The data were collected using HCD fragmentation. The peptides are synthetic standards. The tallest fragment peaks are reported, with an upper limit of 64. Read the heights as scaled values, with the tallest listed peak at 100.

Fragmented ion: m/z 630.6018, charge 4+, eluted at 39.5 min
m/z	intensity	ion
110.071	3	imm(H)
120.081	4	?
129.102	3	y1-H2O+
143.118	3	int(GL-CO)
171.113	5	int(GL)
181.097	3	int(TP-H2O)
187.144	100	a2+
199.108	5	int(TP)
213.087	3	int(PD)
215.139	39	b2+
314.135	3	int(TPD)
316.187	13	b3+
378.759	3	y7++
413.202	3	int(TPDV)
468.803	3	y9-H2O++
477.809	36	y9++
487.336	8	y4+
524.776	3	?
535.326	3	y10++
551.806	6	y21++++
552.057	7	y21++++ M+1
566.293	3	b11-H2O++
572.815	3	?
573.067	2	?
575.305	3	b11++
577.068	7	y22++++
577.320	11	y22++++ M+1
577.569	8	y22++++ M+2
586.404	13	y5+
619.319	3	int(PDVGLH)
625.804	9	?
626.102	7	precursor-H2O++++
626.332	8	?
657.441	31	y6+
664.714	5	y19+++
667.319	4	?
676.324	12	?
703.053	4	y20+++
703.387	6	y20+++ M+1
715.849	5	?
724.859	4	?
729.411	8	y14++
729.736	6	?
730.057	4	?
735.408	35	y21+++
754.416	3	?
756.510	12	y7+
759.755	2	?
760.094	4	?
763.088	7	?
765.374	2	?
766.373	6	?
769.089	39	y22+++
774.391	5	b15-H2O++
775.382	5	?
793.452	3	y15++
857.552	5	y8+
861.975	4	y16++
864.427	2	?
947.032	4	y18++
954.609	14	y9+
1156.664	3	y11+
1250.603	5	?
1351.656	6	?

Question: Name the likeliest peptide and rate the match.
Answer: TITPDVGLHQSLTSDPTVAVLRAK
Est. probability: 0.99
Lower-ranked matches: none close